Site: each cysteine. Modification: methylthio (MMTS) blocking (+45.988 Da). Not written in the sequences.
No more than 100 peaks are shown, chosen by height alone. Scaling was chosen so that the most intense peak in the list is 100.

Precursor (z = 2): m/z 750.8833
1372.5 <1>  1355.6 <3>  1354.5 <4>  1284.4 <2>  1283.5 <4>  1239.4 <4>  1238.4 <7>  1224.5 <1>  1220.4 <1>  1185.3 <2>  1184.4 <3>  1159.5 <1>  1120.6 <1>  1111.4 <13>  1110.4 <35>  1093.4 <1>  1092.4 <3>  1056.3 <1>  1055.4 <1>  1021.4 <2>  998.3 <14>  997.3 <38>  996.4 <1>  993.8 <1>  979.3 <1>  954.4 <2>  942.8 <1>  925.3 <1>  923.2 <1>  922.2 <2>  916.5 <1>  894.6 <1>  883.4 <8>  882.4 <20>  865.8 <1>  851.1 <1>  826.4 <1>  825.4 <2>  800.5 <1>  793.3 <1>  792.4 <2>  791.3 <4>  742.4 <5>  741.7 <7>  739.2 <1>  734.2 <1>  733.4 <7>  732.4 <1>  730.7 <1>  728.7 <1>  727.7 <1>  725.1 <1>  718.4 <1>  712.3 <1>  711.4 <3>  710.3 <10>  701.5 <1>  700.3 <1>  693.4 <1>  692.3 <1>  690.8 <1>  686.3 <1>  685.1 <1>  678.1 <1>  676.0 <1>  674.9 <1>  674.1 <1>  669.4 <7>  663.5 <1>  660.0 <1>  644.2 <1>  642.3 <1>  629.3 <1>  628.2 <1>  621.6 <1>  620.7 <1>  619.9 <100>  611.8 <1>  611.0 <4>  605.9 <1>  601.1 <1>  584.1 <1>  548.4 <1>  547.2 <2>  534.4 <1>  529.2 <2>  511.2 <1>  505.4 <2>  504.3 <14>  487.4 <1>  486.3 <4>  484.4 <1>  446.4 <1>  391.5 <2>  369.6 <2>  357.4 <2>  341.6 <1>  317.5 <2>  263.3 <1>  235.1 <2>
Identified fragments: a2 = 235.1, b4-H2O = 486.3, b4-H2O iso1 = 487.4, b4 = 504.3, b4 iso1 = 505.4, y11^2 = 619.9, y12^2 = 669.4, y6 = 710.3, y6 iso1 = 711.4, p-H2O^2 = 741.7, b7 = 791.3, b7 iso1 = 792.4, y7 = 825.4, y7 iso1 = 826.4, y8 = 882.4, y8 iso1 = 883.4, y9 = 997.3, y9 iso1 = 998.3, y10-H2O = 1092.4, y10 = 1110.4, y10 iso1 = 1111.4, b10 = 1184.4, b10 iso1 = 1185.3, y11 = 1238.4, y11 iso1 = 1239.4, b11 = 1283.5, b11 iso1 = 1284.4, b12 = 1354.5, b12 iso1 = 1355.6
Best hit: YVKLDGDYTEVAK
Confidence: secure
Modified residues: none
Molecular formula: C68H105N15O23
Monoisotopic mass: 1499.7508 Da
Mass error: +0.8 ppm
Share of listed intensity explained: 80%
Bonds covered: 10 of 12
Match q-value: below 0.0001

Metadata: Derived from Bemisia tabaci. Sample conditions: material: whole adult insects; medium: cotton seedlings. The digestion used trypsin. Data acquired on LTQ Orbitrap Velos. The fragment scans are low resolution (about ±0.5 m/z).